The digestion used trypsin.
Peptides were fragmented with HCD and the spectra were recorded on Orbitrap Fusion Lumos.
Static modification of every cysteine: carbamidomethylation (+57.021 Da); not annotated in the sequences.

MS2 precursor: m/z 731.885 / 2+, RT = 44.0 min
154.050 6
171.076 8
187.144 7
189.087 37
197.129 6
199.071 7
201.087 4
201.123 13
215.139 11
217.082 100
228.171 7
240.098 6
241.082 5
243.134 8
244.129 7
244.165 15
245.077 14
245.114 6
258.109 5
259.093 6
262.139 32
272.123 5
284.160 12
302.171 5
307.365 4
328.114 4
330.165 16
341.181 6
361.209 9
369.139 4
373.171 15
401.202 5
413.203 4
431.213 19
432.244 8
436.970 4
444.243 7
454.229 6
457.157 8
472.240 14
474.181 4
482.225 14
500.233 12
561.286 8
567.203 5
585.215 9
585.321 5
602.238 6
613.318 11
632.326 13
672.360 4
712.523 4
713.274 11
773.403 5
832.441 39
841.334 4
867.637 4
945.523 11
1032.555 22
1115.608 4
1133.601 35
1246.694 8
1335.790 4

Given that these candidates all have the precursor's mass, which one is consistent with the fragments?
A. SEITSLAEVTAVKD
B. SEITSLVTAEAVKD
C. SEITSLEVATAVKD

Best fit: B
Compare the matched b and y ions: 11 for A, 13 for B and 11 for C.

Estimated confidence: confident, 99%
Assigned peaks: y2 +KD 262.139, y3 +V 361.209, y4 +A 432.244, y5 +E 561.286, y6 +A 632.326, y8 +VT 832.441, y9 +L 945.523, y10 +S 1032.555, y11 +T 1133.601, y12 +I 1246.694, b2 +SE 217.082, b3 +I 330.165, b4 +T 431.213, y2-18 244.129, y2-17 245.114, b2-18 199.071, b4-18 413.203, b5-18 500.233, b6-18 613.318, a2 189.087, a3 302.171, internal IT-28 187.144, internal IT-18 197.129, internal AE 201.087, internal SL 201.123, internal IT 215.139, internal VK 228.171, internal EI 243.134, internal AEA 272.123, internal TAEA 373.171, internal VTAE 401.202